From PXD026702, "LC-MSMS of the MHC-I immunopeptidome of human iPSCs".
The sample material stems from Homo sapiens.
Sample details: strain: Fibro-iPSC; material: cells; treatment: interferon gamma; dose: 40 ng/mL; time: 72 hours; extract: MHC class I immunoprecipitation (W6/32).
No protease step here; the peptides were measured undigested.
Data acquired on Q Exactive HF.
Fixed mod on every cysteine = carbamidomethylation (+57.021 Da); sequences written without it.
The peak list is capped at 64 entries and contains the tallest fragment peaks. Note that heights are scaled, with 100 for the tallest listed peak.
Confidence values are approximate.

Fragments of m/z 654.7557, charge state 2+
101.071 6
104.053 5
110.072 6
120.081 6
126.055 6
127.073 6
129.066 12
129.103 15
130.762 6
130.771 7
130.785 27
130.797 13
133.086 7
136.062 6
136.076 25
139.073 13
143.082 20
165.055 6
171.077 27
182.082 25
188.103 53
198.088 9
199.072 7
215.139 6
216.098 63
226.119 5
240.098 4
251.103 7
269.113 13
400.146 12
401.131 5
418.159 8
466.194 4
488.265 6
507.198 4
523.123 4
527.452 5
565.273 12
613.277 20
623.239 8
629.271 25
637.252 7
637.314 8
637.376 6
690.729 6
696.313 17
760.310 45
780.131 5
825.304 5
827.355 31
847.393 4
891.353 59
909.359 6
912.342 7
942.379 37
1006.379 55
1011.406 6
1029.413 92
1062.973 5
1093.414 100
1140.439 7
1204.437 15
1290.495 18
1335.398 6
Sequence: NTSDMM(+15.99)GRMSY [0.50]; or NTSDMMGRM(+15.99)SY [0.50]
From protein: AT-rich interactive domain-containing protein 1A (ARID1A, O14497)
Protein's organism: Homo sapiens
Precursor neutral mass: 1307.497 Da
Peak assignments (top candidate): y1 +Y at 182.082, y2 +S at 269.113, y5 +GRM at 613.277, y6 +M(+15.99) at 760.310, y7 +M at 891.353, y8 +D at 1006.379, y9 +S at 1093.414, b2 +NT at 216.098, b4 +SD at 418.159, b8 at 909.359, y2-18 at 251.103, y6-64 at 696.313, y7-64 at 827.355, y8-64 at 942.379, y9-64 at 1029.413, b2-18 at 198.088, b2-17 at 199.072, b4-17 at 401.131, a2 at 188.103, M immonium at 104.053, Y immonium at 136.076